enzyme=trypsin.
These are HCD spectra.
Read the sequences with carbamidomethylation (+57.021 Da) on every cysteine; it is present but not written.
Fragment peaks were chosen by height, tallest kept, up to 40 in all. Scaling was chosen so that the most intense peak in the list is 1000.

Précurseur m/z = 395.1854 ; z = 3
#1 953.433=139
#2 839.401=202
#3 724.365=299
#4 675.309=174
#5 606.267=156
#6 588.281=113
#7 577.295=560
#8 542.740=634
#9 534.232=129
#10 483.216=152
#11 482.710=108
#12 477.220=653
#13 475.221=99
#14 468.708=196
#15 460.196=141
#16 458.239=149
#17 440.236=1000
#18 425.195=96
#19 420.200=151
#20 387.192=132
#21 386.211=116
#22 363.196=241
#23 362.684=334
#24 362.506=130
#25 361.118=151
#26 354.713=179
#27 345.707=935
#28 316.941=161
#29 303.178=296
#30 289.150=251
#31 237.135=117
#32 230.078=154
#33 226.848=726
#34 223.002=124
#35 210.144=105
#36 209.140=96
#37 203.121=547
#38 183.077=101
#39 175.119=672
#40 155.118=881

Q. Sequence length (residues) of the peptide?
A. Residues: 9.

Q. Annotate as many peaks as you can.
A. 175.119 y1+, 303.178 y2+, 440.236 y3+, 577.295 y4+, 289.150 y4++, 724.365 y5+, 362.684 y5++, 420.200 y6++, 953.433 y7+, 477.220 y7++, 542.740 y8++, 468.708 y7-NH3++, 534.232 y8-NH3++, 203.121 a2+, 230.078 internal ND, 361.118 internal MND

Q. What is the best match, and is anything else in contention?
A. VMNDFHHQR
Confidence: 0.99
Alternatives: none close

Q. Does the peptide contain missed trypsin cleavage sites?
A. Count: 0.